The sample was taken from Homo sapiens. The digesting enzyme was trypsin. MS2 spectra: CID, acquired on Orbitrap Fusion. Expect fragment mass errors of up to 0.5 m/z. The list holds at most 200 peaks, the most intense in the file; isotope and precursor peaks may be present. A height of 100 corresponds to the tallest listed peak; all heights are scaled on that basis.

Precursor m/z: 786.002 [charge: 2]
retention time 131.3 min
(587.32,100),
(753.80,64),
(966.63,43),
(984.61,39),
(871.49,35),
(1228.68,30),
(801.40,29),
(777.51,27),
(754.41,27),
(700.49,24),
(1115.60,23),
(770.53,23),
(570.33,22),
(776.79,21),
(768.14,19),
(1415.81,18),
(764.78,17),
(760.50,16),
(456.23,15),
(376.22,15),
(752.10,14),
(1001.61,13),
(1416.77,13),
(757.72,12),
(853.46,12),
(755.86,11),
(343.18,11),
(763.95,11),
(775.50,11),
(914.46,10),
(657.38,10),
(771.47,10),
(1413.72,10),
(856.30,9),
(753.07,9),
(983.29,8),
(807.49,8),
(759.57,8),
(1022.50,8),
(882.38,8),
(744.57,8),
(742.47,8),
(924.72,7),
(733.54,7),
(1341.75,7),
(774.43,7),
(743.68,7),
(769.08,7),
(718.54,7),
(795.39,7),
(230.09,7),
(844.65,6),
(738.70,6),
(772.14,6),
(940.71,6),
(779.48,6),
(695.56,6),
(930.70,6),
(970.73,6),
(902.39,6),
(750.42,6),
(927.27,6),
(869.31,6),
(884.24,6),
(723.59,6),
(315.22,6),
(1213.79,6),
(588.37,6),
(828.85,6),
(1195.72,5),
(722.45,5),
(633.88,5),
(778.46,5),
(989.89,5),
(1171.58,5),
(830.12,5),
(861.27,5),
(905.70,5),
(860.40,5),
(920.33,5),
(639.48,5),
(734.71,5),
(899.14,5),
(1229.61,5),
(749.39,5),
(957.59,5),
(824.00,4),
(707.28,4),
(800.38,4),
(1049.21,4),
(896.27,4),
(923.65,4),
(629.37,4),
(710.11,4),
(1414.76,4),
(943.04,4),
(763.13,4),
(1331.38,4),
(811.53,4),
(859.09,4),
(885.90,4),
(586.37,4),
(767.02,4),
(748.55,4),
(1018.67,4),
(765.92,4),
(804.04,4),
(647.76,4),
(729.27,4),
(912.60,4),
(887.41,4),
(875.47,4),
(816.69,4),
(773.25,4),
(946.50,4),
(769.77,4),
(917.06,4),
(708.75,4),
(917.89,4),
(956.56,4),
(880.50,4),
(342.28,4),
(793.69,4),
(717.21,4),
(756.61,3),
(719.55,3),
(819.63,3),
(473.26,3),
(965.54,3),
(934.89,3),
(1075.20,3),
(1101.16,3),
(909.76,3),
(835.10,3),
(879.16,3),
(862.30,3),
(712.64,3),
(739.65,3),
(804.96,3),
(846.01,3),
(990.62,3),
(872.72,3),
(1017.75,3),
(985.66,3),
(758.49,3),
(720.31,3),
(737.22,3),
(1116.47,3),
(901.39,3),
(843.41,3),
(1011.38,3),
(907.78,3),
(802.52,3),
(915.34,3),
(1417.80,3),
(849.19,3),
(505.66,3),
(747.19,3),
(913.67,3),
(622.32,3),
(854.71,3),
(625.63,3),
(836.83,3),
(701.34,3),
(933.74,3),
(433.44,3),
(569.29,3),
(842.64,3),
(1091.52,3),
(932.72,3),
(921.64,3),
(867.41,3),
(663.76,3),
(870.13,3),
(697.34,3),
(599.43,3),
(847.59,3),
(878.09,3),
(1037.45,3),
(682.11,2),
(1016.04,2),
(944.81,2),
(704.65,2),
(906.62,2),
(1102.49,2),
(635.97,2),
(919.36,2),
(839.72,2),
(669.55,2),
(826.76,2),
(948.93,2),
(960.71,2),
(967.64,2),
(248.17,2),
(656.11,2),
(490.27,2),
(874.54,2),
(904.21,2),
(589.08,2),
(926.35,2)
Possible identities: {"(tmt)-ILNSLTLPNK(tmt)": 0.99}
PTMs: a TMT 6/10/11-plex tag on the N-terminus and a TMT 6/10/11-plex tag on K10; Elemental formula: C66[13C]8H129N15[15N]2O19; Matched intensity: 37%; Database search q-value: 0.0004; Protein's organism: Homo sapiens; Precursor neutral mass: 1569.989 Da; Stretches of unproven order: none
Peak identities: 376.22 is y_1; 490.27 is y_2; 587.32 is y_3; 700.49 is y_4; 801.40 is y_5; 914.46 is y_6; 1001.61 is y_7; 1115.60 is y_8; 1228.68 is y_9; 343.18 is b_1; 456.23 is b_2; 570.33 is b_3; 657.38 is b_4; 770.53 is b_5; 871.49 is b_6; 984.61 is b_7; 1195.72 is b_9; 473.26 is y_2-NH3; 853.46 is b_6-H2O; 966.63 is b_7-H2O; 315.22 is a_1; 629.37 is a_4; 776.79 is prec-H2O^2; 588.37 is y_3+i; 701.34 is y_4+i; 771.47 is b_5+i; 802.52 is y_5+i; 915.34 is y_6+i; 985.66 is b_7+i; 1116.47 is y_8+i; 1229.61 is y_9+i